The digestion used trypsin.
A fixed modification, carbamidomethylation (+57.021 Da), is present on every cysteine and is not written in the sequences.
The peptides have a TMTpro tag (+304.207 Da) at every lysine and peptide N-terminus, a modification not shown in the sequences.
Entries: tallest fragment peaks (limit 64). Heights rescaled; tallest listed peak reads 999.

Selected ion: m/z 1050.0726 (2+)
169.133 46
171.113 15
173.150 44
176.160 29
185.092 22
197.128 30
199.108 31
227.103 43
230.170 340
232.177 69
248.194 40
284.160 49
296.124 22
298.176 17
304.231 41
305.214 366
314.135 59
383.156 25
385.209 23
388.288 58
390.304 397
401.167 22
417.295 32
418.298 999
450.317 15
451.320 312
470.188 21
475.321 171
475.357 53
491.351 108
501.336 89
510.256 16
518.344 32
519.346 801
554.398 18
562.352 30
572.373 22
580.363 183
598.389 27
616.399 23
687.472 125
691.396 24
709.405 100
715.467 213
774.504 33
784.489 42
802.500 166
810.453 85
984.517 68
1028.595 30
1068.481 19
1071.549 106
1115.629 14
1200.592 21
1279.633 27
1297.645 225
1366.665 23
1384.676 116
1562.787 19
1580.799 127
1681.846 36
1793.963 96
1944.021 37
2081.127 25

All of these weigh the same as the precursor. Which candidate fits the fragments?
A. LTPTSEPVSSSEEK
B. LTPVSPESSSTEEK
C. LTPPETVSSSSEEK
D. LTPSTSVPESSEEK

Answer B: LTPVSPESSSTEEK. Series b and y, matched ions: 8 for A, 18 for B, 8 for C and 8 for D.

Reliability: confident, 99%
Interpreted peaks:
- 451.32: y1
- 580.36: y2
- 709.41: y3
- 810.45: y4
- 984.52: y6
- 1071.55: y7
- 1200.59: y8
- 1297.65: y9
- 1384.68: y10
- 1580.80: y12
- 1681.85: y13
- 418.30: b1
- 519.35: b2
- 616.40: b3
- 715.47: b4
- 802.50: b5
- 1028.60: b7
- 1115.63: b8
- 562.35: y2-H2O
- 691.40: y3-H2O
- 1279.63: y9-H2O
- 1366.67: y10-H2O
- 1562.79: y12-H2O
- 501.34: b2-H2O
- 598.39: b3-H2O
- 784.49: b5-H2O
- 390.30: a1
- 491.35: a2
- 687.47: a4
- 774.50: a5
- 169.13: int. PV-CO
- 171.11: int. TP-CO
- 185.09: int. SP
- 197.13: int. PV
- 199.11: int. TP
- 227.10: int. PE
- 284.16: int. PVS
- 296.12: int. SPE-H2O
- 298.18: int. TPV
- 314.14: int. SPE
- 385.21: int. TPVS
- 401.17: int. SPES
- 510.26: int. PVSPE
- 305.21: tag ion